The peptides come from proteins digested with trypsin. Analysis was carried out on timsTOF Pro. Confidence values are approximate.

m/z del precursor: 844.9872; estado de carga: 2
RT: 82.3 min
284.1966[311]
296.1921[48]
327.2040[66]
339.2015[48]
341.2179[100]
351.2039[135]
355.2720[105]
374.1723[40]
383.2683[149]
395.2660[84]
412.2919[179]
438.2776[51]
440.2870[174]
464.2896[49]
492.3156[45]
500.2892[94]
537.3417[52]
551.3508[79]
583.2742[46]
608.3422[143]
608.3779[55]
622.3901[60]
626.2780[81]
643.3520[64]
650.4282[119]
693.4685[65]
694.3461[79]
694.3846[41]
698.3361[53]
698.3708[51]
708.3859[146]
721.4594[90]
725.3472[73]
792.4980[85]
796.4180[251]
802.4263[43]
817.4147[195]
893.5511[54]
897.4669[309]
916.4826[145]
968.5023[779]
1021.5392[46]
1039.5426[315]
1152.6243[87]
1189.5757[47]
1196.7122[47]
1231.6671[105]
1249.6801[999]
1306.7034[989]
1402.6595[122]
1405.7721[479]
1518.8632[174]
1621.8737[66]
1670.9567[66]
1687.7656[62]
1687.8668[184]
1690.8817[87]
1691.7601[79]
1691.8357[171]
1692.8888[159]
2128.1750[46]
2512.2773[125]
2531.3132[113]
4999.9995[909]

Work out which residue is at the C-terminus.
K = lysine.

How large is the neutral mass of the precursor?
The neutral mass is 1687.960 Da, from (m/z − 1.00728) × 2.

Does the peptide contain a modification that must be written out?
No, none to report.

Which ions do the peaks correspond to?
y3+	351.20
y4+	464.29
y6+	608.34
y9+	897.47
y10+	968.50
y11+	1039.54
y12+	1152.62
y13+	1249.68
y14+	1306.70
y15+	1405.77
y16+	1518.86
b3+	284.20
b4+	383.27
b5+	440.29
b6+	537.34
b7+	650.43
b8+	721.46
b9+	792.50
y11-H2O+	1021.54
y13-H2O+	1231.67
y15-H2O++	694.38
a4+	355.27
a5+	412.29
a8+	693.47

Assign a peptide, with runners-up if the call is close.
GLLVGPLAAMASGSLFGK (0.90)

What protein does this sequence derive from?
Poly [ADP-ribose] polymerase (BJG266_LOCUS4536, A0A813RW27, Adineta steineri), residues 2385 to 2402 (other genes whose proteins hold it: 4).

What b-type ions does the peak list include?
b3, b4, b5, b6, b7, b8 and b9.

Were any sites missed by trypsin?
Zero missed sites.